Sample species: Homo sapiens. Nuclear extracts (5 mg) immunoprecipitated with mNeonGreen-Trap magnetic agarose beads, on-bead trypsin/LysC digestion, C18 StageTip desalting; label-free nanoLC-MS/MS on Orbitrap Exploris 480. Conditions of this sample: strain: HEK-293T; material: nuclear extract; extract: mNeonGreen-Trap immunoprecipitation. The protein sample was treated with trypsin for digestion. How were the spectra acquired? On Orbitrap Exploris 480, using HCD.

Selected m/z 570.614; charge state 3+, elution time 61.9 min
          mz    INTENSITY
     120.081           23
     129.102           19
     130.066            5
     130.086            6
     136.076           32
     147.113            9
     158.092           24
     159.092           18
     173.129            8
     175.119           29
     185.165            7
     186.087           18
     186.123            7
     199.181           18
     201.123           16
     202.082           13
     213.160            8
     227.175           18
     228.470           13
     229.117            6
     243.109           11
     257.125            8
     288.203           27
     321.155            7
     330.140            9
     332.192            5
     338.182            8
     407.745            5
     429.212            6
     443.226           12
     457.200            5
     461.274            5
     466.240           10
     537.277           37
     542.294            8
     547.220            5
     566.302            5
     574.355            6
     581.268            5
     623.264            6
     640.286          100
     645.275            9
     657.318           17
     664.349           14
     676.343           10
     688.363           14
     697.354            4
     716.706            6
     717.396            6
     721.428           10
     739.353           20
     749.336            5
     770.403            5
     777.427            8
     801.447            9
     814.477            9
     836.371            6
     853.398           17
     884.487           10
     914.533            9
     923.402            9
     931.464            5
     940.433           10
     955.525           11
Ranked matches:
  ISNQVDLSNVCAQYR [99%]
Calculated mass: 1708.8203 Da
Matched intensity: 53%
Source protein: Nuclear pore complex protein Nup155 (NUP155, O75694)
Species: Homo sapiens
Assigned peaks: 640.286 -> y(5), 537.277 -> y(4), 136.076 -> immonium Y, 175.119 -> y(1), 158.092 -> y(1)-NH3, 739.353 -> y(6), 853.398 -> y(7), 657.318 -> b(6), 201.123 -> b(2), 202.082 -> internal-SN, 443.226 -> b(4), 243.109 -> internal-NQ, 940.433 -> y(8), 466.240 -> y(3), 923.402 -> y(8)-NH3, 330.140 -> internal-SNQ, 173.129 -> a(2), 338.182 -> y(2), 542.294 -> b(5), 321.155 -> y(2)-NH3, 429.212 -> internal-SNQV, 836.371 -> y(7)-NH3, 623.264 -> y(5)-NH3, 229.117 -> internal-DL, 457.200 -> internal-NQVD, 770.403 -> b(7)